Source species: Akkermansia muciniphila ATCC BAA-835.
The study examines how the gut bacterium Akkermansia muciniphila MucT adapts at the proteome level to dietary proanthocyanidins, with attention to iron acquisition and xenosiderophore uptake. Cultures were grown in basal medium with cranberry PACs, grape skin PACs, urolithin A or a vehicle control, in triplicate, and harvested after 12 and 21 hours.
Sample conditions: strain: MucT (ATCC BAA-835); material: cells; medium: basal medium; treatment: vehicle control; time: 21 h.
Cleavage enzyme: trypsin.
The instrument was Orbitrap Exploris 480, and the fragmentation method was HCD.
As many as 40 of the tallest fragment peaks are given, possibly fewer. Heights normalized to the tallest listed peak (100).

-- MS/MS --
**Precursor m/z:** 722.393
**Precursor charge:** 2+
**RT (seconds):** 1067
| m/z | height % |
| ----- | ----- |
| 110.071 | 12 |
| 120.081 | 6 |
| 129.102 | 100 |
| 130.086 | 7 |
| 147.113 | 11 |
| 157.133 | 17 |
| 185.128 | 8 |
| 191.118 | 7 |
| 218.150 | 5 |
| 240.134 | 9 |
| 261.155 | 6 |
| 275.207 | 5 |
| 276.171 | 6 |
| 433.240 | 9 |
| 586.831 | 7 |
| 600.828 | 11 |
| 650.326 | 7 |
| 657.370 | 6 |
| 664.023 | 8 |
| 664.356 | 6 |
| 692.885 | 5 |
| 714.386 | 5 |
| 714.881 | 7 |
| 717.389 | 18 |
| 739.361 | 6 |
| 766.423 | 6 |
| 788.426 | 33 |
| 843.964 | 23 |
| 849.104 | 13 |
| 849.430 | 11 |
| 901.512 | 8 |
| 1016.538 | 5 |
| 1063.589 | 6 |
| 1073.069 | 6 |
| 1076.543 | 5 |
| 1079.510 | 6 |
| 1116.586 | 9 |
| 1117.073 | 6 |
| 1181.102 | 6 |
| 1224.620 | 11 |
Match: LMNEHIFIGKNK
Confidence: 0.60
Measured neutral mass: 1442.771 Da
Peaks accounted for: Imm-H at 110.071; Imm-F at 120.081; y(1)-H2O at 129.102; y(1)-NH3 at 130.086; y(1) at 147.113; y(2) at 261.155